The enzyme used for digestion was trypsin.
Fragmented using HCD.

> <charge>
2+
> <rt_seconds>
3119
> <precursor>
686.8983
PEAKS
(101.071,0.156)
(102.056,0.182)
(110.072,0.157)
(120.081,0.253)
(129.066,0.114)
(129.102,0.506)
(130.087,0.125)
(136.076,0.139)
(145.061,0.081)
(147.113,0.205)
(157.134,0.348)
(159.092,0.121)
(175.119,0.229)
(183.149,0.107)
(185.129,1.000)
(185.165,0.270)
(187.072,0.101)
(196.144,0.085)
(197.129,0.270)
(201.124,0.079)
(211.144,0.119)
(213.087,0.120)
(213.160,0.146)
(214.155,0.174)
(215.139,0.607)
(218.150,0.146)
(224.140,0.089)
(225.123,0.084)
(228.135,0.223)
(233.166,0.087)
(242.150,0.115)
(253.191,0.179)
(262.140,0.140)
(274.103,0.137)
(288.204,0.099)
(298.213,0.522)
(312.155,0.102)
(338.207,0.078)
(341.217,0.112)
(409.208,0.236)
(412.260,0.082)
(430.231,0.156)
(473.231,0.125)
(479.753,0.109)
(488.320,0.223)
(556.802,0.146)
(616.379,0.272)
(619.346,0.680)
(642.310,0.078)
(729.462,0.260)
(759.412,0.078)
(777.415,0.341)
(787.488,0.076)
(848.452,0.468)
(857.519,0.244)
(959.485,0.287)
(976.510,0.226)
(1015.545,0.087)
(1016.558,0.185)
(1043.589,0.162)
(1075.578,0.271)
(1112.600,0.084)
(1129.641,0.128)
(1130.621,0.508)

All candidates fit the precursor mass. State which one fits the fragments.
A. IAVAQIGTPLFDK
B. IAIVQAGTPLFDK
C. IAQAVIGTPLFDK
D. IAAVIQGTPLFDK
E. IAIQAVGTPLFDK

Answer: B

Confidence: near certain
Ions assigned:
imm Q	101.071
imm F	120.081
y1-H2O	129.102
y1-NH3	130.087
y1	147.113
a2	157.134
b2	185.129
y2	262.140
b3	298.213
int(IVQ)	341.217
y3	409.208
y9-H2O++	479.753
y5	619.346
y7	777.415
y8	848.452
y9-NH3	959.485
y9	976.510
y10	1075.578